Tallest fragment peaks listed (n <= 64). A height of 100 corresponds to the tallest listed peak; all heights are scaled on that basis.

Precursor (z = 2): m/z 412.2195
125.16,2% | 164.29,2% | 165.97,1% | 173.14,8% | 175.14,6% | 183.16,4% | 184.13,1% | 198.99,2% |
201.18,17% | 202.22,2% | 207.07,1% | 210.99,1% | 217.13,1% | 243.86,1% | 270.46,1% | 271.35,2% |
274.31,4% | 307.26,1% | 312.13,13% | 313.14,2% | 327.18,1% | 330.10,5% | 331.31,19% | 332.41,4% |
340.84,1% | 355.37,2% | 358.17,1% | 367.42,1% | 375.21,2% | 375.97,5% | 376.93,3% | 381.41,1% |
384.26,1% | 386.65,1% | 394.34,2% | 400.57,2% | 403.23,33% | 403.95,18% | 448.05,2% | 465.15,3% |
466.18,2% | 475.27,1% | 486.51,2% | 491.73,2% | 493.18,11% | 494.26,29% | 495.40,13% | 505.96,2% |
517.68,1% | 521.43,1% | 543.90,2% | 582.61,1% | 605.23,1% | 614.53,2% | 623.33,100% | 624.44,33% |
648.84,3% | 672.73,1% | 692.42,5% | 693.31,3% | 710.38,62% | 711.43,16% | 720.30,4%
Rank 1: ISEYGVR
Assignment confidence: confident, 99%
Molecular formula: C36H58N10O12 | Precursor mass error: +1.1 ppm | Explained intensity: 79% | Bond coverage: 6 of 6 | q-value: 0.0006 | Protein match: Os03g0324800 protein (Os03g0324800, A0A8J8Y1X1) | Residues: 207-213 | Organism: Oryza sativa
Annotation:
y1 175.14
y2 274.31
y3 331.31
y4 494.26
y5 623.33
y6 710.38
b2 201.18
b3 330.10
b4 493.18
y6-H2O 692.42
b2-H2O 183.16
a2 173.14
b3-H2O or y5^2 312.13
prec-H2O^2 403.23
y4 iso1 495.40
y5 iso1 624.44
y6 iso1 711.43

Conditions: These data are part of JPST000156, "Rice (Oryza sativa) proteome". The biological material was derived from Oryza sativa. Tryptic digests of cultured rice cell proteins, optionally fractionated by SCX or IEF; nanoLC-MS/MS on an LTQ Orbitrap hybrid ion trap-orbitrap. Sample details: material: undifferentiated cultured cells; extract: tryptic digest; fraction: IEF fraction 4. Protease for the digest: trypsin. MS used: LTQ Orbitrap. The fragment scans are low resolution (about ±0.5 m/z).